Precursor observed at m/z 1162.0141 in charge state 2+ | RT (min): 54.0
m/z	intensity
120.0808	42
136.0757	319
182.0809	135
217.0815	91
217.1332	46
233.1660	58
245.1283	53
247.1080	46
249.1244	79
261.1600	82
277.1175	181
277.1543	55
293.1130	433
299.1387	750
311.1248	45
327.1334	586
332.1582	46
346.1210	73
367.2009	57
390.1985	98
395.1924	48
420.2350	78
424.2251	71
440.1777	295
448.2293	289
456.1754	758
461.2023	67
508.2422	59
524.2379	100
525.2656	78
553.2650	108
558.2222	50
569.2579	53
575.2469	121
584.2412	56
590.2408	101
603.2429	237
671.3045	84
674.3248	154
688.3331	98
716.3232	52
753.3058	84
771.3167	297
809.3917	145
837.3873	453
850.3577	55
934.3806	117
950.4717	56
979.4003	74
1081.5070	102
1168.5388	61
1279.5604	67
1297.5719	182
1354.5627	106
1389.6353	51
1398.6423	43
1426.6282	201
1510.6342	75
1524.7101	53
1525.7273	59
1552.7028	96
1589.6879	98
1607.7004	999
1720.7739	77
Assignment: YYEFLPGVGHPEYPFSEEY
Posterior probability: 99%
PTMs: none | Formula: C113H143N21O33 | Theoretical neutral mass: 2322.0157 Da | Order not fixed by the main ion series: G7-V8, G9-E12, P14-E17
Peak identities:
120.0808: imm. F
136.0757: imm. Y
182.0809: y1
217.0815: int(SE)
217.1332: int(PF-CO)
233.1660: int(FL-CO)
245.1283: int(PF)
249.1244: int(EF-CO)
261.1600: int(FL)
277.1175: int(EF)
293.1130: y2-H2O
299.1387: a2
311.1248: y2
327.1334: b2
332.1582: int(PFS)
346.1210: int(SEE)
390.1985: int(EFL)
440.1777: int(YEF)
448.2293: int(PGVGH)
456.1754: b3
461.2023: int(PFSE)
553.2650: int(YEFL)
575.2469: a4
590.2408: int(PFSEE)
603.2429: b4
688.3331: a5
716.3232: b5
753.3058: y6-H2O
771.3167: y6
934.3806: y7
1354.5627: y11
1389.6353: b12
1510.6342: y13
1524.7101: a13
1552.7028: b13
1589.6879: y14-H2O
1607.7004: y14
1720.7739: y15

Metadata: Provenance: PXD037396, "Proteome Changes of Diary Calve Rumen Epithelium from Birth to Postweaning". Derived from Bos taurus. Conditions of this sample: strain: Holstein; material: rumen epithelium. Proteolysis was carried out with trypsin. Spectra from Q Exactive HF, fragmentation method HCD.